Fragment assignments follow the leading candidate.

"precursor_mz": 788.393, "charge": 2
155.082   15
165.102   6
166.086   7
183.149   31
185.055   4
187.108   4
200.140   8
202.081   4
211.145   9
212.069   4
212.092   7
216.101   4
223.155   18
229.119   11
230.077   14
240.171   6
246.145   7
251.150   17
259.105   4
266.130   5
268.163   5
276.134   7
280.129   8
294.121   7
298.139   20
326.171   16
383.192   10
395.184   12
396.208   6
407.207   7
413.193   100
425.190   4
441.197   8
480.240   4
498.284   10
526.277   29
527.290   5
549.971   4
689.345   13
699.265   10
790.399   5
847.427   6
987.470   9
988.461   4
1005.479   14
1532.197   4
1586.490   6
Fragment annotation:
  246.145 y2 +NL
  276.134 b2 +FQ
  413.193 b3 +H
  526.277 b4 +I
  689.345 b5 +Y
  790.399 b6 +T
  1005.479 b9 +GTG
  229.119 y2-17
  259.105 b2-17
  395.184 b3-18
  987.470 b9-18
  988.461 b9-17
  498.284 a4
  155.082 int. GP
  183.149 int. PI-28
  202.081 int. DN-28
  211.145 int. PI
  223.155 int. HI-28
  230.077 int. DN
  251.150 int. HI
  326.171 int. PID
  383.192 int. GPID
Sequence: FQHIYTGTGPIDNL (confidence 0.99)
Formula: C72H106N18O22; Observed mass: 1574.771 Da; Residues whose order the peaks leave open: F1-Q2, G7-G9, P10-D12, N13-L14

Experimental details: The analysed material came from Medicago x varia. The analysis was done without digesting the sample with a protease.